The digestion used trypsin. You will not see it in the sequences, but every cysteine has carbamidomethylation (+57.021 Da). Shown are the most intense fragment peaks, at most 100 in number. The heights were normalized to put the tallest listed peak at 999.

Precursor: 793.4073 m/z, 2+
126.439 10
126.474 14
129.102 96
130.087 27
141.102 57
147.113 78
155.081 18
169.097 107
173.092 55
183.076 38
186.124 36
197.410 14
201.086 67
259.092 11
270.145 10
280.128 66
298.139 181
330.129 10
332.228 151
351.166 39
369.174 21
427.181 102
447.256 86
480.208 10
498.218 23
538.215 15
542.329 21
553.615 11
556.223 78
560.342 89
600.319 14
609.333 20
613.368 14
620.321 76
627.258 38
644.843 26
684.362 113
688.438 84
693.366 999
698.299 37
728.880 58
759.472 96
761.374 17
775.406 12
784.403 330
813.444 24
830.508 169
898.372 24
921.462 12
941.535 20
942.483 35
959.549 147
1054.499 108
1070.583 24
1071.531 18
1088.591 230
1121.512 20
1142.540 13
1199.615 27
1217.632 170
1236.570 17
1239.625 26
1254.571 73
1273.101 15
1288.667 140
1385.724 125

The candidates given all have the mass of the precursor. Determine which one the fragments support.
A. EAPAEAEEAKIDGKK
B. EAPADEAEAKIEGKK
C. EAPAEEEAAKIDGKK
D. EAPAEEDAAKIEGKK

EAPAEEEAAKIDGKK, labeled C.

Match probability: 0.99
Explained peaks:
y1-H2O 129.10
y1-NH3 130.09
internal AP-CO 141.10
y1 147.11
internal AP 169.10
a2 173.09
b2-H2O 183.08
internal GK 186.12
b2 201.09
internal EE 259.09
a3 270.15
b3-H2O 280.13
b3 298.14
internal AEE 330.13
y3 332.23
b4-H2O 351.17
b4 369.17
internal PAEE 427.18
y4 447.26
b5-H2O 480.21
b5 498.22
y5-H2O 542.33
internal PAEEE 556.22
y5 560.34
y11-H2O²⁺ 600.32
y11²⁺ 609.33
b6 627.26
y12²⁺ 644.84
y13-H2O²⁺ 684.36
y6 688.44
y13²⁺ 693.37
y14²⁺ 728.88
y7 759.47
precursor-H2O²⁺ 784.40
y8 830.51
b9 898.37
y9-H2O 941.54
y9 959.55
y10-H2O 1070.58
y10 1088.59
y11-H2O 1199.62
y11 1217.63
b12-H2O 1236.57
b12 1254.57
y12 1288.67
y13 1385.72